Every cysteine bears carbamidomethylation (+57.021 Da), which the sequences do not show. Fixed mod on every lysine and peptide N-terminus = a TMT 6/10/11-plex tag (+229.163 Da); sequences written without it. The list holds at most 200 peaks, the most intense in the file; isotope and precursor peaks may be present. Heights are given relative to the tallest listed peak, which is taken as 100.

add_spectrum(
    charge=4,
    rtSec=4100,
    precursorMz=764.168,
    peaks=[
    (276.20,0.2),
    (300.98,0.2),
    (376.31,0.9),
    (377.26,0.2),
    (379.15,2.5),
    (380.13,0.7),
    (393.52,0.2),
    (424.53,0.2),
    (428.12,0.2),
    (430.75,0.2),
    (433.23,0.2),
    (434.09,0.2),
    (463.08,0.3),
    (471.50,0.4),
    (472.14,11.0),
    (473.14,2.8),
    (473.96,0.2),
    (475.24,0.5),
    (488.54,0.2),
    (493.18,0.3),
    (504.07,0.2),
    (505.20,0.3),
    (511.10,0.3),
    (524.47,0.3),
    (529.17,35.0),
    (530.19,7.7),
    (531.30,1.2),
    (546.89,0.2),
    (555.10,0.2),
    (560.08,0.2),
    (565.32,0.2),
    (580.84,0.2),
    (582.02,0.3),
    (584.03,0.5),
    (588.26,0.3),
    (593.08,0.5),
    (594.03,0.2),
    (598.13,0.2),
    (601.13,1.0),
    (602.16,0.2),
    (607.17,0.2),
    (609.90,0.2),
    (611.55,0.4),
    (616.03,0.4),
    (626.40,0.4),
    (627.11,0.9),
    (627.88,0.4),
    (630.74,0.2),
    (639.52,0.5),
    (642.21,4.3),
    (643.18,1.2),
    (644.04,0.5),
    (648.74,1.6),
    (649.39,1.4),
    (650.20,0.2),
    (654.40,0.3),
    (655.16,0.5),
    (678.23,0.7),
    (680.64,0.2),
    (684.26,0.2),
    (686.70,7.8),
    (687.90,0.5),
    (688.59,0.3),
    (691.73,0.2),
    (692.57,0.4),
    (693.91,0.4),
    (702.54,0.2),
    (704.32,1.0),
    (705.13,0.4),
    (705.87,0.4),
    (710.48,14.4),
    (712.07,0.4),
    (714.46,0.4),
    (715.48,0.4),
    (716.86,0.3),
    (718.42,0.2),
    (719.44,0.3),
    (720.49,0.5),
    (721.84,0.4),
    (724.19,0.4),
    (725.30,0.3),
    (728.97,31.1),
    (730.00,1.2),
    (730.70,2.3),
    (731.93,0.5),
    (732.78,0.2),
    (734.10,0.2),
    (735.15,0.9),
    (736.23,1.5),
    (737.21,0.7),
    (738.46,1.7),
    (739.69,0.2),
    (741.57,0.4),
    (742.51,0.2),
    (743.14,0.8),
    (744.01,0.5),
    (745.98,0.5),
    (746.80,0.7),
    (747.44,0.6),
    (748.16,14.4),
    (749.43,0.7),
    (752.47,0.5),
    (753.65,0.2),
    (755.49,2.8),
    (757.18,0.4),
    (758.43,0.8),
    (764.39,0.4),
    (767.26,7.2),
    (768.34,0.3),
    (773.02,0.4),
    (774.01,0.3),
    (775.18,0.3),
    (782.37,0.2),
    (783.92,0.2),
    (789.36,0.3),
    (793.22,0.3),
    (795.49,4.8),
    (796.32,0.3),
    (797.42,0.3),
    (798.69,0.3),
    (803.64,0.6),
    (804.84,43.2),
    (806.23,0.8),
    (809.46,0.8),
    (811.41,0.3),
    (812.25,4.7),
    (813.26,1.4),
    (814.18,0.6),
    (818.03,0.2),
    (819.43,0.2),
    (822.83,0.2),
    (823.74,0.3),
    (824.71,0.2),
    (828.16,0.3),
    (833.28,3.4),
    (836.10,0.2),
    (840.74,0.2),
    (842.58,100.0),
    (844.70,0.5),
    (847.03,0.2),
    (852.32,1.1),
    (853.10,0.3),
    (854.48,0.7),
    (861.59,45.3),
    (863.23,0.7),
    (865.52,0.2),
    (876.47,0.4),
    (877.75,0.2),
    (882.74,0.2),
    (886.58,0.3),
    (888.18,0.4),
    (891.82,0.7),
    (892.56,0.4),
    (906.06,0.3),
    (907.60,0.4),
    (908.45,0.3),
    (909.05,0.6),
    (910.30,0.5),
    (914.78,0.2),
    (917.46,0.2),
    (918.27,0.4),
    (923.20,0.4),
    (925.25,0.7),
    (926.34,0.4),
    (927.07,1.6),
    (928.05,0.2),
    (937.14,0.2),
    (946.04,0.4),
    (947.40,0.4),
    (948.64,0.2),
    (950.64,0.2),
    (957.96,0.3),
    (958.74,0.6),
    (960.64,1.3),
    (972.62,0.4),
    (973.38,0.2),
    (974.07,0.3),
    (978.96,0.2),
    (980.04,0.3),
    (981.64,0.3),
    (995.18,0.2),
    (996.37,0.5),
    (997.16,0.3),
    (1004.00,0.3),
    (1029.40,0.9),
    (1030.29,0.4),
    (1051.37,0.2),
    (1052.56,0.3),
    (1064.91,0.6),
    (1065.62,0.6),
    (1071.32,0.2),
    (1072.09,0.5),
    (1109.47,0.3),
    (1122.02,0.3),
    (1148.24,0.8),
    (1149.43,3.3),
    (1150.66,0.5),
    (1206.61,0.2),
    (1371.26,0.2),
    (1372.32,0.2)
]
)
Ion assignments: y4 at 472.14; y4 isotope at 473.14; y5 at 529.17; y5 isotope at 530.19; y6 at 642.21; y6 isotope at 643.18; b18+++ at 686.70; b19+++ at 710.48; b20+++ at 748.16; y7 at 755.49; b21+++ at 767.26; y8-NH3 at 795.49; y8-NH3 isotope at 796.32; b22+++ at 804.84; y8 at 812.25; y8 isotope at 813.26; b23+++ at 842.58; b24+++ at 861.59
Rank 1: GNPEPSVHCARPEGGAVLALGLLGPVTR
Match probability: 0.90
Mods: only the fixed ones
Molecular formula: C130[13C]4H222N39[15N]O39S
Calculated mass: 3052.6443 Da
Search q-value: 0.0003
Protein: Intercellular adhesion molecule 5 (Icam5, Q60625)
Residues: 435-462
Taxon: Mus musculus
Precursor neutral mass: 3052.643 Da
Order taken from the database: G1-L18, P25-R28

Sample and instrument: The biological material was derived from Mus musculus. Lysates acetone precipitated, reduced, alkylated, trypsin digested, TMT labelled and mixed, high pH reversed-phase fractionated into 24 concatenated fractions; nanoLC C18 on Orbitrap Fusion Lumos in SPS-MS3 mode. Enzyme: trypsin. The spectra were recorded with CID fragmentation. The fragment scans are low resolution (about ±0.5 m/z).